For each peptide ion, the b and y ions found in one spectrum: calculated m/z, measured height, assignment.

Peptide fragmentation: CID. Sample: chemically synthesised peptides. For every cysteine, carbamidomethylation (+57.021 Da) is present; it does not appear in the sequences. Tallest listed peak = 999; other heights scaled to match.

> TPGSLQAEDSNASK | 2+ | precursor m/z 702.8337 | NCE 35
234.145	53	y2
305.182	53	y3
343.161	105	b4
456.245	158	b5
506.257	473	y5
584.304	158	b6
603.784	53	y12^2
621.284	315	y6
652.310	999	y13^2
655.341	105	b7
750.326	473	y7
784.384	158	b8
821.364	999	y8
899.411	368	b9
949.422	683	y9
1062.506	368	y10
1100.485	105	b11
1149.538	158	y11
1171.523	105	b12
1206.560	368	y12
1258.555	53	b13

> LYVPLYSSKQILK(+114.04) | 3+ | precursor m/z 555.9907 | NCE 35
187.624	30	y2^2
244.166	30	y3^2
261.156	170	y1
277.155	330	b2
372.242	40	y5^2
374.240	80	y2
376.223	130	b3
415.758	20	y6^2
459.274	180	y7^2
473.276	60	b4
487.324	90	y3
526.295	100	b9^2
540.806	200	y8^2
586.360	40	b5
590.324	70	b10^2
597.348	40	y9^2
615.382	90	y4
645.874	999	y10^2
646.866	200	b11^2
695.409	669	y11^2
703.408	230	b12^2
743.477	30	y5
749.423	40	b6
776.940	290	y12^2
830.509	10	y6
836.455	10	b7
917.541	30	y7

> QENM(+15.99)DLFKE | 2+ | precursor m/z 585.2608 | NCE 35
258.108	344	b2
268.658	138	y4^2
276.155	999	y2
326.171	138	y5^2
372.151	103	b3
399.689	379	y6^2
423.224	758	y3
456.710	723	y7^2
511.734	241	b8^2
519.187	344	b4
521.232	276	y8^2
536.308	655	y4
634.214	138	b5
651.335	344	y5
747.298	241	b6
798.370	172	y6
894.366	344	b7
912.413	276	y7
1022.461	69	b8
1041.456	69	y8

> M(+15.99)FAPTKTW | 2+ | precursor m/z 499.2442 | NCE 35
205.097	80	y1
268.147	20	y4^2
295.111	410	b2
306.145	70	y2
316.674	20	y5^2
366.148	639	b3
397.199	30	b7^2
434.240	20	y3
535.287	20	y4
564.249	20	b5
632.340	999	y5
692.344	40	b6
703.377	320	y6
793.391	110	b7
850.446	20	y7

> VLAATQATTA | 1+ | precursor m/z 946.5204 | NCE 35
355.234	46	b4
456.282	46	b5
491.246	93	y5
584.340	302	b6
592.294	209	y6
655.377	651	b7
663.331	93	y7
734.368	139	y8
756.425	674	b8
857.473	999	b9

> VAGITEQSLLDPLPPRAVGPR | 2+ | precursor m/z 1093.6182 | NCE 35
499.299	10	y5
530.325	140	y10^2
699.367	10	b7
786.399	10	b8
808.468	30	y15^2
849.505	30	y8
899.483	40	b9
923.513	10	y17^2
980.055	10	y18^2
1008.565	20	y19^2
1012.567	30	b10
1044.084	40	y20^2
1059.642	999	y10
1127.594	120	b11
1687.938	20	b16

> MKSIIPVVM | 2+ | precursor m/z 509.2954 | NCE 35
150.058	60	y1
249.127	120	y2
260.143	10	b2
385.236	30	b7^2
434.770	360	b8^2
443.775	60	y8^2
445.248	999	y4
460.259	80	b4
558.332	90	y5
573.343	789	b5
758.448	50	y7
769.464	190	b7
868.532	450	b8
886.543	20	y8

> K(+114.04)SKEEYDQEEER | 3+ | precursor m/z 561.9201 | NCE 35
175.119	130	y1
217.106	10	y3^2
281.627	10	y4^2
304.162	220	y2
330.177	30	b2
345.656	70	y5^2
358.682	100	b5^2
403.170	130	y6^2
433.204	659	y3
440.214	410	b6^2
458.272	30	b3
484.701	320	y7^2
497.727	999	b7^2
549.223	440	y8^2
562.247	40	y4
587.315	60	b4
613.744	20	y9^2
626.278	280	b9^2
677.792	90	y10^2
690.305	500	y5
690.799	250	b10^2
716.357	260	b5
721.307	110	y11^2
755.321	240	b11^2
805.332	300	y6
879.421	200	b6
968.396	40	y7
994.448	100	b7
1122.506	30	b8

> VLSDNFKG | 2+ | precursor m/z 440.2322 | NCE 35
213.160	280	b2
300.192	20	b3
390.698	20	y7^2
402.716	40	b7^2
415.219	10	b4
465.246	20	y4
580.273	30	y5
667.305	999	y6
676.330	20	b6
780.389	50	y7

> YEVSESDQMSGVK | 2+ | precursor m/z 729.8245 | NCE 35
293.113	450	b2
303.203	50	y3
390.235	120	y4
392.182	210	b3
479.214	70	b4
490.721	80	y9^2
521.275	90	y5
534.237	20	y10^2
583.772	240	y11^2
608.256	160	b5
648.293	20	y12^2
649.334	110	y6
695.288	50	b6
764.361	210	y7
810.315	60	b7
851.393	689	y8
938.374	60	b8
980.435	350	y9
1067.467	999	y10
1069.414	90	b9
1156.446	50	b10
1166.536	799	y11
1213.468	10	b11
1295.578	30	y12
1312.536	170	b12

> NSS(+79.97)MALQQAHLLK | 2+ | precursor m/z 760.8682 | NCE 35
260.197	40	y2
369.081	30	b3
373.281	50	y3
475.793	20	y8^2
500.121	10	b4
510.340	130	y4
511.311	60	y9^2
571.158	30	b5
574.731	20	b10^2
576.832	410	y10^2
581.377	90	y5
631.273	30	b11^2
660.331	170	y11^2
684.242	20	b6
687.815	20	b12^2
703.847	999	y12^2
709.436	150	y6
812.301	10	b7
837.494	200	y7
950.578	170	y8
1011.397	20	b9
1021.615	130	y9
1148.455	30	b10
1152.656	210	y10
1261.540	30	b11
1374.624	90	b12

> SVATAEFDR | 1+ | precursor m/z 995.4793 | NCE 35
290.146	30	y2
359.193	80	b4
430.230	40	b5
437.214	999	y3
559.272	170	b6
566.257	160	y4
637.294	300	y5
706.341	50	b7
738.342	310	y6
809.379	310	y7
821.368	110	b8
908.447	90	y8

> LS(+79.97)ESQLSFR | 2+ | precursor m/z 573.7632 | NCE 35
175.119	80	y1
261.655	20	y4^2
281.090	120	b2
322.187	330	y2
369.201	20	y6^2
409.219	999	y3
410.132	390	b3
433.722	40	y7^2
497.164	150	b4
517.221	400	y8^2
522.303	569	y4
625.223	190	b5
650.362	160	y5
737.394	270	y6
738.307	290	b6
825.339	70	b7
866.437	230	y7
972.407	30	b8
1033.435	70	y8

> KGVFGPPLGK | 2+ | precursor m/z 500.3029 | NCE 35
147.113	20	y1
186.124	70	b2
204.134	110	y2
285.192	70	b3
293.671	10	b6^2
317.218	30	y3
342.197	20	b7^2
407.745	10	y8^2
414.271	200	y4
427.250	10	b9^2
432.261	220	b4
489.282	110	b5
511.324	180	y5
568.345	410	y6
586.335	40	b6
683.388	20	b7
715.414	519	y7
796.472	360	b8
814.482	150	y8
853.493	210	b9
871.504	999	y9